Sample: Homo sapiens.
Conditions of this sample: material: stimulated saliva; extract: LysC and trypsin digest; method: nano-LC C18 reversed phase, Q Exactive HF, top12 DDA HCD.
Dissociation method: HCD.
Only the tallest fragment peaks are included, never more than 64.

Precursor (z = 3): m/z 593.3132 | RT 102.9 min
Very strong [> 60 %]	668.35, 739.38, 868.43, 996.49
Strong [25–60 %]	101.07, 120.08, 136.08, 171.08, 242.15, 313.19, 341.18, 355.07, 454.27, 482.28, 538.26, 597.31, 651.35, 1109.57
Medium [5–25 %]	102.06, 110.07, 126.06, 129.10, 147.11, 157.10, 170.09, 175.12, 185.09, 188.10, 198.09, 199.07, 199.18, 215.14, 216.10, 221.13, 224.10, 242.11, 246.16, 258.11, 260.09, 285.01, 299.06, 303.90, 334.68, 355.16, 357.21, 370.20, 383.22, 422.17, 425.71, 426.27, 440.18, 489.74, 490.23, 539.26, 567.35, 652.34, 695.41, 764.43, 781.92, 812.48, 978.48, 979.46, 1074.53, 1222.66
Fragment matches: 868.43 is y(8), 739.38 is y(7), 996.49 is y(9), 668.35 is y(6), 1109.57 is y(10), 538.26 is b(6)-H2O, 651.35 is b(7)-H2O, 341.18 is int PSGV, 482.28 is y(4), 597.31 is y(5), 101.07 is a(1), 454.27 is int PSGVI, 242.15 is int LQ, 188.10 is a(2), 110.07 is imm. H, 175.12 is y(1), 1222.66 is y(11), 216.10 is b(2), 979.46 is y(9)-NH3, 490.23 is y(9)-NH3^2+, 383.22 is y(3), 764.43 is b(8)-H2O, 129.10 is int GV-CO, 242.11 is int PSG, 489.74 is y(9)-H2O^2+, 157.10 is int GV, 258.11 is int QE, 246.16 is y(2), 199.07 is b(2)-NH3, 781.92 is y(15)^2+, 102.06 is imm. E, 185.09 is int SP, 334.68 is y(6)^2+, 440.18 is b(5)-NH3, 978.48 is y(9)-H2O, 198.09 is b(2)-H2O, 567.35 is int PSGVIL, 224.10 is int PSG-H2O, 425.71 is y(8)-H2O^2+, 357.21 is int SGVI, 370.20 is y(7)^2+
Best match: QSPSGVILQEAADVHAR, very strong
Modifications: none; Molecular formula: C75H124N24O26; Monoisotopic mass: 1776.9119 Da; Precursor mass error: +3.3 ppm; Protein: Desmoplakin (DSP, P15924); Position in protein: 986-1002; Order taken from the database: Q1-S2, P3-V6